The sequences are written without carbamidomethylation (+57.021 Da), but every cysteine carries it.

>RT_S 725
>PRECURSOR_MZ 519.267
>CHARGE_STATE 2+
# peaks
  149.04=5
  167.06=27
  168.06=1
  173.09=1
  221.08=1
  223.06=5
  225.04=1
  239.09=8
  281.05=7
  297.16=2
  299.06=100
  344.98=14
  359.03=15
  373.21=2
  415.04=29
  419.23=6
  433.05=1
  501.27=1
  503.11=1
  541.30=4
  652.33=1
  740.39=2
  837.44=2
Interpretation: EAPAQPAPEK
ID confidence: 90%
Competing matches: nothing close
Explained intensity: 8%; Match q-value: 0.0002; Organism: Homo sapiens; Neutral mass: 1036.519 Da
Identified fragments:
173.09  a2
373.21  y3
419.23  y8^2
541.30  y5
652.33  y6-NH3
740.39  y7
837.44  y8

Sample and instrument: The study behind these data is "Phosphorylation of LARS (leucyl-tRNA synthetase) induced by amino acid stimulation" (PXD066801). Species sampled: Homo sapiens. Conditions of this sample: strain: HEK293T; material: cells; genotype: overexpression of FLAG-tagged LARS; extract: anti-FLAG affinity purification, in-gel digest of LARS band. Proteins were proteolysed with trypsin. Acquisition was done on Orbitrap Eclipse.